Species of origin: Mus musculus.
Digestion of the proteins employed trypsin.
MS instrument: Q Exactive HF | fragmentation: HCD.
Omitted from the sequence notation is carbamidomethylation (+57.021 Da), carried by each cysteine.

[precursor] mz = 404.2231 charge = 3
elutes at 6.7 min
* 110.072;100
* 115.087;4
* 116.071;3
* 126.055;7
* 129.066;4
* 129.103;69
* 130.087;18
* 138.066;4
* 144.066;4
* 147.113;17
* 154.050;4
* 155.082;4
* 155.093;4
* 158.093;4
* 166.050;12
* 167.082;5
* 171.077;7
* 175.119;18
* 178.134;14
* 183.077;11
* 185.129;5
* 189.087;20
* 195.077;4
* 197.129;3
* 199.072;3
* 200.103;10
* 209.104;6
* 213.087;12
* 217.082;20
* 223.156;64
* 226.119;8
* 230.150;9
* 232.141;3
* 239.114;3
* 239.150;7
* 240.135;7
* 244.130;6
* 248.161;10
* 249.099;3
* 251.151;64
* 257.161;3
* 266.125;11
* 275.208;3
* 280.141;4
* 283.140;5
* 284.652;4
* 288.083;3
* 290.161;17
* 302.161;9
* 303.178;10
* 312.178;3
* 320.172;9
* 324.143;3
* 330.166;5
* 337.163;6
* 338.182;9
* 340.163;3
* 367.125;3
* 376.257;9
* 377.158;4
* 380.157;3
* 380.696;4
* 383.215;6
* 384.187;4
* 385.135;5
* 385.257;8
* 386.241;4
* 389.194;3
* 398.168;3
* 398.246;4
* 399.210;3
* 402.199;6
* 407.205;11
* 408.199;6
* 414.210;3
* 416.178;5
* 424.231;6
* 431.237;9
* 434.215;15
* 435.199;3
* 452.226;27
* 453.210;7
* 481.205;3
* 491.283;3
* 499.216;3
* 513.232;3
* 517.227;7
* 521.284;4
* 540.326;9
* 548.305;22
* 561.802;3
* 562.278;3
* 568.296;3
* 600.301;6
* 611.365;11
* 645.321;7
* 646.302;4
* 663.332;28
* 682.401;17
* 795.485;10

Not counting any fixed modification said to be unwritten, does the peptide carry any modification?
Nope.

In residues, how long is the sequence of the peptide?
11 residues.

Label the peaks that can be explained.
m/z 147.113: y1
m/z 275.208: y2
m/z 540.326: y4
m/z 611.365: y5
m/z 682.401: y6
m/z 795.485: y7
m/z 398.246: y7++
m/z 200.103: b2
m/z 416.178: b4
m/z 600.301: b6
m/z 129.103: y1-H2O
m/z 130.087: y1-NH3
m/z 385.257: y3-H2O
m/z 386.241: y3-NH3
m/z 561.802: y10-NH3++
m/z 183.077: b2-NH3
m/z 398.168: b4-H2O
m/z 280.141: int(AAH)
m/z 330.166: int(SEL)
m/z 337.163: int(AHQ)
m/z 408.199: int(AAHQ)
m/z 110.072: Imm-H

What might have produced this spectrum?
- AQSELAAHQKK	99%

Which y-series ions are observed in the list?
y1, y2, y4, y5, y6 and y7.

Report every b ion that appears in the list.
b2, b4 and b6.